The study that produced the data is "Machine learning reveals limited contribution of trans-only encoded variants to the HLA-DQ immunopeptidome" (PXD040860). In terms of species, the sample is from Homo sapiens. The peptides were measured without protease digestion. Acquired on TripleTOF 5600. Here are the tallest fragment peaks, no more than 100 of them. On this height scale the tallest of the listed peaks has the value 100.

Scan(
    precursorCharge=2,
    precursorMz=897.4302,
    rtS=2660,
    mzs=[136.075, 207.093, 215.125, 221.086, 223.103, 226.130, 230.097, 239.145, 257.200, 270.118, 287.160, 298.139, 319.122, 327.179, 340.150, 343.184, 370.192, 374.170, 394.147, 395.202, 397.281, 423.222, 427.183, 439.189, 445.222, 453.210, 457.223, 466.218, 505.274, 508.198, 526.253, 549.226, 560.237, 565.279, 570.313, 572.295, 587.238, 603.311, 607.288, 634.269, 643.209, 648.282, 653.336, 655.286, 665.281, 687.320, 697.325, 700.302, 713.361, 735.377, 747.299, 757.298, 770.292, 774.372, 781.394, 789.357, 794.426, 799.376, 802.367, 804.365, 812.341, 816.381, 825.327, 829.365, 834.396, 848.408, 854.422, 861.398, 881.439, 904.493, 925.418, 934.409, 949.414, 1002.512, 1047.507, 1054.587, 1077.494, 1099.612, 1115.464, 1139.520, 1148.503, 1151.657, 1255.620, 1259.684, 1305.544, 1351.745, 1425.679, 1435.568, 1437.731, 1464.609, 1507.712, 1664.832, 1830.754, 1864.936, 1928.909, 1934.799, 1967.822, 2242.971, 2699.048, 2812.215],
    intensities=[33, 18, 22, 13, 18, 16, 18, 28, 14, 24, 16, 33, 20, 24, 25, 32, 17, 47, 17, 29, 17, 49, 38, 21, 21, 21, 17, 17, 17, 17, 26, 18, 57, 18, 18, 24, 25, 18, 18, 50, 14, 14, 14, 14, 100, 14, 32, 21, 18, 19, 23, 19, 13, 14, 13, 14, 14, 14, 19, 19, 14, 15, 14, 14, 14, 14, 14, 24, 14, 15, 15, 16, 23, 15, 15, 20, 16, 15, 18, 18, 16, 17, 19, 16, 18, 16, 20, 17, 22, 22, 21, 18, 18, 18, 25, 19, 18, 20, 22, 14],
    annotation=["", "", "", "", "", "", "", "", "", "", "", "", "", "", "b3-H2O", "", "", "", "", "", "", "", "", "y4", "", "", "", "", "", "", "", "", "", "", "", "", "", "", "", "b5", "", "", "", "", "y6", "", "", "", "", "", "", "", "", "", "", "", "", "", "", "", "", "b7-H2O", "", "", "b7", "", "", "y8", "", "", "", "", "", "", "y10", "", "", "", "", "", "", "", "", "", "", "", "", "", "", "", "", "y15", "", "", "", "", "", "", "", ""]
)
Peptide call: EEVEFISVPVPEFADS
Conf.: very likely
Also possible: none in contention
PTMs: none
Calculated mass: 1792.8407 Da
Precursor error: +2.9 ppm
Matched intensity: 13%
Bonds covered: 7 of 15
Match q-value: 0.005
Source protein: Integral membrane protein 2B (ITM2B, Q9Y287)